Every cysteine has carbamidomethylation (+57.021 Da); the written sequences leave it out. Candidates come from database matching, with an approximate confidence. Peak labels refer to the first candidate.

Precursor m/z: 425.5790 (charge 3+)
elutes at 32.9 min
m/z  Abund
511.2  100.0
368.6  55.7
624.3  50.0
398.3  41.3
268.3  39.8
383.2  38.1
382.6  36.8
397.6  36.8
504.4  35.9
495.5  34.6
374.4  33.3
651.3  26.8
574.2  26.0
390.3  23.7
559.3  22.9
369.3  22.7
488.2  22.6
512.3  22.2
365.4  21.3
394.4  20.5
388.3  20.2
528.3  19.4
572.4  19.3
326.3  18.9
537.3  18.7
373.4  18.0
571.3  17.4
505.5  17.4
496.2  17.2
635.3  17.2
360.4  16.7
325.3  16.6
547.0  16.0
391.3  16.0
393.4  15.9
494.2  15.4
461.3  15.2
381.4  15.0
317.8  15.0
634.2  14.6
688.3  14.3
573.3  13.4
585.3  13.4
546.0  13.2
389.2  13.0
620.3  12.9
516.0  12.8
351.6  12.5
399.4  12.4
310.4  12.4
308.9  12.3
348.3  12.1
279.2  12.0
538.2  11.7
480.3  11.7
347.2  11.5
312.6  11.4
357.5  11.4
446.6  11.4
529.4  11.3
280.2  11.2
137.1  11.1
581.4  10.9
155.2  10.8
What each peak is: y1 +K(+8.01) = 155.2; y2 +I = 268.3; y3 +D = 383.2; y4 +Q = 511.2; y5 +L = 624.3; y5^2+ = 312.6; y9^2+ = 581.4; b4 = 537.3; b5 +N = 651.3; b5^2+ = 326.3; b6^2+ +L = 382.6; b8^2+ +QD = 504.4; y1-H2O = 137.1; y4 M+1 = 512.3
Putative peptide: IR(+10.01)EQNLQDIK(+8.01)
Confidence: 99%
Formula: C41[13C]12H93N11[15N]6O18 | Bond coverage: 7 of 9 | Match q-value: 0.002 | Neutral mass: 1273.715 Da

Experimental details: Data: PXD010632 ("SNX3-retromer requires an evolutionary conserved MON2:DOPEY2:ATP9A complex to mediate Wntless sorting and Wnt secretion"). The sample derives from Homo sapiens. Sample details: strain: RPE-1; material: cell lysate; extract: GFP nanotrap immunoprecipitation; silac channels: GFP (light), GFP-SNX3 (medium), GFP-SNX12 (heavy). The proteins underwent trypsin digestion. For these measurements the instrument was LTQ Orbitrap Velos and fragmentation was done by CID. MS2 resolution: low (0.5 m/z tolerance).